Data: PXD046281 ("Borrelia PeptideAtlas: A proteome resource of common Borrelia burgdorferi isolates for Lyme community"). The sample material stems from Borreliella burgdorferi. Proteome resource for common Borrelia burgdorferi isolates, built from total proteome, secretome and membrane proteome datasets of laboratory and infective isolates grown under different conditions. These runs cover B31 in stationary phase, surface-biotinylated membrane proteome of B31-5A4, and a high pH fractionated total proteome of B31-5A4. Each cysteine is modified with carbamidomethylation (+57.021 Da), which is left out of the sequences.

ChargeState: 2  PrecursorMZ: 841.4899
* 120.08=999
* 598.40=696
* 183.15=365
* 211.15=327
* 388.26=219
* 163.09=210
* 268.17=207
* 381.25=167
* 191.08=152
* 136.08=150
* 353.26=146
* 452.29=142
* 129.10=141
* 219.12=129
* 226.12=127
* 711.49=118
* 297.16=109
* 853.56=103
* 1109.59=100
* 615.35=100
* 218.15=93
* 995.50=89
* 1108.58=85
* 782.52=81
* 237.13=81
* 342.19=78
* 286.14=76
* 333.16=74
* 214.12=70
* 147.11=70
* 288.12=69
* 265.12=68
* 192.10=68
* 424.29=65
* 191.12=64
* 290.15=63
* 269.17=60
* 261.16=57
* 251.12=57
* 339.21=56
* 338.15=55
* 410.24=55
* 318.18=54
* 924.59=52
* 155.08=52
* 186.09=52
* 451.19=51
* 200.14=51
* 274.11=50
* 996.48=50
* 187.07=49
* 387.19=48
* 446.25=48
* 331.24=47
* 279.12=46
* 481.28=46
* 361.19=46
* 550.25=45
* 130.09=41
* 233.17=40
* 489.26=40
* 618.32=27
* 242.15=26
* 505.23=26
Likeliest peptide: (+42.01)-NLPLMFAAAIPIGLAK (confidence 0.99)
Mods: acetylation on the N-terminus; Mass error: +0.9 ppm; Share of listed intensity explained: 51%; Residues whose order the peaks leave open: N1-F6, P11-I12
Ion assignments: y1 (147.11); y2 (218.15); y3 (331.24); y4 (388.26); y6 (598.40); y7 (711.49); y8 (782.52); y9 (853.56); y10 (924.59); y1-H2O (129.10); y1-NH3 (130.09); y2-H2O (200.14); a2 (242.15); a3 (339.21); internal AAA (214.12); internal PIG (268.17); internal FAA (290.15); internal PLM (342.19); internal FAAA (361.19); internal IPIG (381.25); internal PIGLA (452.29); internal PLMF (489.26); imm. F (120.08); internal PIG 13C (269.17)